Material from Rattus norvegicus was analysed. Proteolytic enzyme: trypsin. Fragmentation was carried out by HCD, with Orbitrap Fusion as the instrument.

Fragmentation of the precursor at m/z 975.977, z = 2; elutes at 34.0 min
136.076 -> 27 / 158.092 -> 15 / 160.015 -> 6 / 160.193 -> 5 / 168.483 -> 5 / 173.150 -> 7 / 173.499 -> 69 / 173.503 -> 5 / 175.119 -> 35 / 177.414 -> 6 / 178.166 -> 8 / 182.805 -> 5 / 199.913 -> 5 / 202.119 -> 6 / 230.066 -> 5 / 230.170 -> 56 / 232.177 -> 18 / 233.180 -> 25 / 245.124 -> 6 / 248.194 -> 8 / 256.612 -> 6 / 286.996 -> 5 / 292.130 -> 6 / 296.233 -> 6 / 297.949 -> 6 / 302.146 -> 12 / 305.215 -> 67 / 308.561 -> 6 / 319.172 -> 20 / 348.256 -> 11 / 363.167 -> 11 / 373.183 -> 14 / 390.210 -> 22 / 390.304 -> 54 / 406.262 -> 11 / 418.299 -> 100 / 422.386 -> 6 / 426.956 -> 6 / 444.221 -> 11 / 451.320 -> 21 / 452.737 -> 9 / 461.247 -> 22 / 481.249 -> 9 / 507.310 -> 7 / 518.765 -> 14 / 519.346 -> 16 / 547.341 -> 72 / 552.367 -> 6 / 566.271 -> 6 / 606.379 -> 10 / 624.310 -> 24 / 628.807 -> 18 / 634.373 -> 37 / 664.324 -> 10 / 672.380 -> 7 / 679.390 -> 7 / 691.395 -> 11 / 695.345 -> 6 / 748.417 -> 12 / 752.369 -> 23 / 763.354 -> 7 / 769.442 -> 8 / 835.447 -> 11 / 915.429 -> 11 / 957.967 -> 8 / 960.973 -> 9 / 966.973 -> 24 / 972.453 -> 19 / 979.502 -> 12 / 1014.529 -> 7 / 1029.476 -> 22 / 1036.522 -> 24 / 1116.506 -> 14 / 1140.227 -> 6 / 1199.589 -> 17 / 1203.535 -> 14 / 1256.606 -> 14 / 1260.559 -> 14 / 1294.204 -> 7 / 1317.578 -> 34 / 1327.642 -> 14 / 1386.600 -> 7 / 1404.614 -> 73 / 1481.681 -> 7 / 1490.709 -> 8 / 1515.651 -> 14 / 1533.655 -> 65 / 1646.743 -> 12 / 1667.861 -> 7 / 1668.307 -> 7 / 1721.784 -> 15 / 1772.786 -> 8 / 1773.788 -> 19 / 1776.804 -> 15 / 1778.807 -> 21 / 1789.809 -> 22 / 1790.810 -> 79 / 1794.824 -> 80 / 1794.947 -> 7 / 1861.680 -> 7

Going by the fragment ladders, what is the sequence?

Precursor (2+) at m/z 975.977: neutral mass 1949.939 Da.

From a start of water plus a proton (19.018), the y ions read from the C-terminal end:
y1 175.119: +156.101 = R
y3 319.172: +144.053 = a gap, perhaps G + S
y4 390.210: +71.038 = A
y5 461.247: +71.037 = A
y6 624.310: +163.063 = Y
y7 695.345: +71.035 = A
y8 752.369: +57.024 = G
y9 915.429: +163.060 = Y
y10 972.453: +57.024 = G
y11 1029.476: +57.023 = G
y12 1116.506: +87.030 = S
y13 1203.535: +87.029 = S
y14 1260.559: +57.024 = G
y15 1317.578: +57.019 = G
y16 1404.614: +87.036 = S
y17 1533.655: +129.041 = E
Step from the last y ion to MH+: 417.29 = L/I with the terminal +304.21

Starting from a proton (1.007), the b series reads from the N-terminus:
b1 418.299: +417.292 = L/I with the terminal +304.21
b2 547.341: +129.042 = E
b3 634.373: +87.032 = S
b4 691.395: +57.022 = G
b5 748.417: +57.022 = G
b6 835.447: +87.030 = S
b8 979.502: +144.055 = a gap, perhaps G + S
b9 1036.522: +57.020 = G
b10 1199.589: +163.067 = Y
b11 1256.606: +57.017 = G
b12 1327.642: +71.036 = A
b13 1490.709: +163.067 = Y

That gives (+304.21)-LESGGSSGGYGAYAA[gap 144.053]R; these steps do not settle the rest. Any L could be I.

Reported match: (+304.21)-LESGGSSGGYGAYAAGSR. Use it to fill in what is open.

The gap of 144.053 is GS, calculated 144.053.
Peptide mass: 1949.940 Da (calculated).

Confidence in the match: 99%
Fragment annotation: 175.119 [y1 +R], 319.172 [y3 +GS], 390.210 [y4 +A], 461.247 [y5 +A], 624.310 [y6 +Y], 695.345 [y7 +A], 752.369 [y8 +G], 915.429 [y9 +Y], 972.453 [y10 +G], 1029.476 [y11 +G], 1116.506 [y12 +S], 1203.535 [y13 +S], 1260.559 [y14 +G], 1317.578 [y15 +G], 1404.614 [y16 +S], 1533.655 [y17 +E], 418.299 [b1 +(+304.21)-L], 547.341 [b2 +E], 634.373 [b3 +S], 691.395 [b4 +G], 748.417 [b5 +G], 835.447 [b6 +S], 979.502 [b8 +SG], 1036.522 [b9 +G], 1199.589 [b10 +Y], 1256.606 [b11 +G], 1327.642 [b12 +A], 1490.709 [b13 +Y], 158.092 [y1-NH3], 245.124 [y2-NH3], 302.146 [y3-NH3], 373.183 [y4-NH3], 444.221 [y5-NH3], 1386.600 [y16-H2O], 1515.651 [y17-H2O], 390.304 [a1], 519.346 [a2], 606.379 [a3], 966.973 [precursor-H2O++], 292.130 [internal YGA], 363.167 [internal GAYA], 136.076 [immonium Y], 305.215 [tag ion]